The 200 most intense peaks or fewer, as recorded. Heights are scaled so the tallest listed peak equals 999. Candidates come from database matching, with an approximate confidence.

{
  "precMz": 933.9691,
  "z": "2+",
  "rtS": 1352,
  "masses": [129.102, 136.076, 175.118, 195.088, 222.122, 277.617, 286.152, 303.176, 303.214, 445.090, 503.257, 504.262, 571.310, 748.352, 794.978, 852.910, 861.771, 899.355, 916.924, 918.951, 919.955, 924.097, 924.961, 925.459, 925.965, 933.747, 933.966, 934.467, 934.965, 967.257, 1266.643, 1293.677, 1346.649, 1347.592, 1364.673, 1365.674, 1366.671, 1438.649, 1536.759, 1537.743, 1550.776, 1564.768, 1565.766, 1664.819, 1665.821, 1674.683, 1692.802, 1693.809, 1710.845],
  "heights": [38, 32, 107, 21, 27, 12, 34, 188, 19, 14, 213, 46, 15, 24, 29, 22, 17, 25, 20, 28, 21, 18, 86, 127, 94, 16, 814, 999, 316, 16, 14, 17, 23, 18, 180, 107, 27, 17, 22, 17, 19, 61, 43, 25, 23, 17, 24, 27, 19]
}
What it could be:
- KQISNLQQSISDAEQR and a sodium ion in place of a proton (+21.982 Da), position not fixed by the fragments, low, 40%
Measured neutral mass: 1865.924 Da
Ions assigned: 175.118 = y1+, 286.152 = y2-NH3+, 303.176 = y2+, 503.257 = y4+, 504.262 = y4+ isotope, 571.310 = b5+, 924.961 = prec-H2O++, 925.459 = prec-NH3++, 925.965 = prec-NH3++ isotope, 933.966 = prec++, 934.467 = prec++ isotope, 934.965 = prec++ 2nd isotope, 1346.649 = b12-H2O+, 1364.673 = b12+, 1365.674 = b12+ isotope, 1366.671 = b12+ 2nd isotope, 1536.759 = a14+, 1564.768 = b14+, 1565.766 = b14+ isotope, 1664.819 = a15+, 1665.821 = a15+ isotope, 1692.802 = b15+, 1693.809 = b15+ isotope

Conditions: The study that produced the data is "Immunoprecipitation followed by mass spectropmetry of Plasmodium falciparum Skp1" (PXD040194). The sample derives from Plasmodium falciparum 3D7. Digestion of the proteins employed trypsin. Recorded with HCD fragmentation (instrument: Q Exactive HF).